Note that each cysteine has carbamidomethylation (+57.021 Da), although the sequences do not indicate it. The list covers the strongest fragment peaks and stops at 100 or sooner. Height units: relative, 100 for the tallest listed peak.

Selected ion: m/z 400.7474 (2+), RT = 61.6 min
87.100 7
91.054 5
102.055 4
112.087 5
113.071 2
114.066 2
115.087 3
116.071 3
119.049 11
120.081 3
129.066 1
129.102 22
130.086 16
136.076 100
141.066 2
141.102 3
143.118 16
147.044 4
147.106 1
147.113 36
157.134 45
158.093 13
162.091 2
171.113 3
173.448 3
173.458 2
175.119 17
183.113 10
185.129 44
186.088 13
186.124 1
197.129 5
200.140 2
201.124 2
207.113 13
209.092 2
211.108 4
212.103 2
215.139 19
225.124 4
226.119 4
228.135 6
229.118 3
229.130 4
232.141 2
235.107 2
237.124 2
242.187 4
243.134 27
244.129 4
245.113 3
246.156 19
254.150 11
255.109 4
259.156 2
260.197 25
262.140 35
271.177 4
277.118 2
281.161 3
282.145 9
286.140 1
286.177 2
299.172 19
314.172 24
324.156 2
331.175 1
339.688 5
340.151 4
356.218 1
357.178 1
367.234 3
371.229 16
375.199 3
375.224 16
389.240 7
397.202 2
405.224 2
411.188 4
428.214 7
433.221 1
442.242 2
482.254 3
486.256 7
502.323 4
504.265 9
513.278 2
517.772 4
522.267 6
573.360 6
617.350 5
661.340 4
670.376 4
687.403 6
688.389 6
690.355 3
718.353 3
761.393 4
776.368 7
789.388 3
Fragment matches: {"imm(E)": 102.055, "y1-H2O": 129.102, "y1-NH3": 130.086, "y1": 147.113, "a2": 200.140, "b2-NH3": 211.108, "b2": 228.135, "y2-H2O": 242.187, "y2": 260.197, "a3": 271.177, "b3-H2O": 281.161, "b3-NH3": 282.145, "b3": 299.172, "y3-H2O": 371.229, "y3": 389.240, "y4": 502.323, "y5": 573.360, "y6-NH3": 670.376, "y6": 687.403}
Top hit: INALELK, 99%
Chemical formula: C36H65N9O11 | Theoretical neutral mass: 799.4804 Da | Intensity explained: 23% | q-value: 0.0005 | From protein: OmpA family protein (HMPREF0397_2105, D5RFX0) | Position in protein: 41-47 | Organism: Fusobacterium nucleatum | Measured neutral mass: 799.480 Da

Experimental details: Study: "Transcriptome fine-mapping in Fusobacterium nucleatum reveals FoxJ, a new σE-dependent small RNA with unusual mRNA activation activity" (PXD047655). The sample was obtained from Fusobacterium nucleatum subsp. nucleatum ATCC 23726. Conditions of this sample: strain: ATCC 23726; material: cells; genome: NZ_CP028109.1. Digestion protease: trypsin. The instrument was Orbitrap Fusion, and the fragmentation method was HCD.